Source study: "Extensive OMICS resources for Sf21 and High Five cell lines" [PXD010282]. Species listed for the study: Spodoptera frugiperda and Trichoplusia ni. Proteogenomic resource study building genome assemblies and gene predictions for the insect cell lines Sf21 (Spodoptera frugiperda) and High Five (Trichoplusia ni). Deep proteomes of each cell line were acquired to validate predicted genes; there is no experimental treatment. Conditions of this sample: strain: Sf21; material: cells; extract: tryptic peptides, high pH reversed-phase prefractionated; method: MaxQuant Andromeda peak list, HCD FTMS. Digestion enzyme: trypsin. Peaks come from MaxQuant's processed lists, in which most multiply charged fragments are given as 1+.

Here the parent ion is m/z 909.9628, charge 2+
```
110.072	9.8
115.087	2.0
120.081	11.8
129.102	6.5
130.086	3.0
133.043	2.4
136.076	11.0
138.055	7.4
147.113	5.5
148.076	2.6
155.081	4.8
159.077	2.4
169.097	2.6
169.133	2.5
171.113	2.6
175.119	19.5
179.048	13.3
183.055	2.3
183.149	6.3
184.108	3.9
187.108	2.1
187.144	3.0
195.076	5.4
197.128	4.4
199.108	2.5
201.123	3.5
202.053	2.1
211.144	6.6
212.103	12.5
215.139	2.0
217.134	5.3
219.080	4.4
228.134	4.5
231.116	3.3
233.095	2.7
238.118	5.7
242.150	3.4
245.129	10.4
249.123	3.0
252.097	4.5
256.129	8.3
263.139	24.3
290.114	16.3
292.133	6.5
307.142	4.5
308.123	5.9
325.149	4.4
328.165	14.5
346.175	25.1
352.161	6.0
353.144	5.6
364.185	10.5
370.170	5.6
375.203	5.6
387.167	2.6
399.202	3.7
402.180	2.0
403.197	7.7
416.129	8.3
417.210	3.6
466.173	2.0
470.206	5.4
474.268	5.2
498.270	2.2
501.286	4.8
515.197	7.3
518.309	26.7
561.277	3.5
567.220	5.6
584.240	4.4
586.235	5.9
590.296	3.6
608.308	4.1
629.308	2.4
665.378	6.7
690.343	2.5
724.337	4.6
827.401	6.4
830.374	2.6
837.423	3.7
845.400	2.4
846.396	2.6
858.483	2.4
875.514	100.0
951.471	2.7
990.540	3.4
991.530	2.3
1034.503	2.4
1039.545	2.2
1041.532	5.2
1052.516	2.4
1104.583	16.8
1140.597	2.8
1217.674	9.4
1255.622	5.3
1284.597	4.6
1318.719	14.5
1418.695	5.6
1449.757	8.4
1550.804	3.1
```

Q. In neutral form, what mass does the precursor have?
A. It is 1817.911 Da, since (m/z − 1.00728) × 2 gives that value.

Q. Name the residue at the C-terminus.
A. R, that is, arginine.

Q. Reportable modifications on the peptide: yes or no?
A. Negative.

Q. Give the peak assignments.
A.
175.119,y1 +R
518.309,y4 +PVF
665.378,y5 +F
875.514,y7 +PL
990.540,y8 +D
1104.583,y9 +N
1217.674,y10 +I
1318.719,y11 +T
1449.757,y12 +M
1550.804,y13 +T
212.103,b2 +NP
370.170,b4 +GT
501.286,y4-NH3
858.483,y7-NH3
195.076,b2-NH3
252.097,b3-NH3
352.161,b4-H2O
353.144,b4-NH3
1284.597,b12-NH3
184.108,a2
155.081,int. PG
159.077,int. GT
169.133,int. PV-CO
183.149,int. PL-CO
187.144,int. TI-CO
197.128,int. PV
211.144,int. PL
215.139,int. TI
217.134,int. FP-CO
228.134,int. IN
233.095,int. TM
238.118,int. PGT-H2O
245.129,int. FP
256.129,int. PGT
387.167,int. PGTM
120.081,imm. F

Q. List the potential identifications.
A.
1. NPGTMTINDPLFPVFR [0.99]

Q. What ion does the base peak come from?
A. For m/z 875.514, the assignment is y7: the last 7 residues (PLFPVFR), charge 1+.

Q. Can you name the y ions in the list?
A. y1, y4, y5, y7, y8, y9, y10, y11, y12 and y13.